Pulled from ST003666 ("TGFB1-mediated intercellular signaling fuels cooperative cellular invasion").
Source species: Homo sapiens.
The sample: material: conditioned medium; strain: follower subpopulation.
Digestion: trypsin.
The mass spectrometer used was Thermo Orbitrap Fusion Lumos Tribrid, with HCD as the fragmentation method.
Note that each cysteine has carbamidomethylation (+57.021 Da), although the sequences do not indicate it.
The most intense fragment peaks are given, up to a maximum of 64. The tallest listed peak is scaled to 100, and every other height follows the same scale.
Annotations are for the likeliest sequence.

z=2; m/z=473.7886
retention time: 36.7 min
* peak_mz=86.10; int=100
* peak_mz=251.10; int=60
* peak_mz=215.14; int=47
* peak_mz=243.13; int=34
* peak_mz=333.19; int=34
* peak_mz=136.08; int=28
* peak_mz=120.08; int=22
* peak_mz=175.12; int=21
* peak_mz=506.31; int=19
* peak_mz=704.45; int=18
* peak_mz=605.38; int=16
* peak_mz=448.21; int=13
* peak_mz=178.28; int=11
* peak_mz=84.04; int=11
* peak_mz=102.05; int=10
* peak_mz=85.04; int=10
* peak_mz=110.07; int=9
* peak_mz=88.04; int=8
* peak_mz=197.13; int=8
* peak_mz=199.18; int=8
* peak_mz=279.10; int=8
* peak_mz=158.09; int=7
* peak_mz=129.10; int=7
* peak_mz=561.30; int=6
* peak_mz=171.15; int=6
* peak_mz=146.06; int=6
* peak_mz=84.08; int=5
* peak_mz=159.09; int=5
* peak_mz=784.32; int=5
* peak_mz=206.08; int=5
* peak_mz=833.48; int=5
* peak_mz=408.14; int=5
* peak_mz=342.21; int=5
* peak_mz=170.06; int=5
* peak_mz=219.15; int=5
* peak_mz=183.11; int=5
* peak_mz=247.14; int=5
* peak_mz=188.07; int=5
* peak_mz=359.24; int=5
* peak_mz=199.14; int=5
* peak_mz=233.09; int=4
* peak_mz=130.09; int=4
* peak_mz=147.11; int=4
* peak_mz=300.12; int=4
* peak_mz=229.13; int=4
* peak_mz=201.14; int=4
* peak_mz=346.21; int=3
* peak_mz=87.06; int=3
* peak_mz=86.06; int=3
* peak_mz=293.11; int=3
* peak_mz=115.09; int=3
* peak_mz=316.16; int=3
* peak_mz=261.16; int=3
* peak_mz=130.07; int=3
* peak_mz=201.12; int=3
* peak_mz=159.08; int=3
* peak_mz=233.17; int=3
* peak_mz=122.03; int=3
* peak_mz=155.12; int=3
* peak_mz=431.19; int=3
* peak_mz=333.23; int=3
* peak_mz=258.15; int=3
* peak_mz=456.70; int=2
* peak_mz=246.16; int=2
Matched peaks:
  86.10 imm(L/I)
  215.14 a2+
  243.13 b2+
  120.08 imm(F)
  175.12 y1+
  506.31 y4+
  704.45 y6+
  605.38 y5+
  84.04 imm(E-H2O)
  102.05 imm(E)
  158.09 y1-NH3+
  171.15 int VV-CO
  833.48 y7+
  219.15 int VF-CO
  247.14 int VF
  359.24 y3+
  199.14 int VV
  229.13 y2-NH3+
  346.21 int VVF
  261.16 int FL
  233.17 int FL-CO
  246.16 y2+
Top hit: LEVVFLAR
Probability: 0.99
Modified residues: none
Calculated mass: 945.5648 Da
Mass error: -2.2 ppm
Intensity explained: 52%
Measured neutral mass: 945.563 Da
Specificity: one end was not made by the enzyme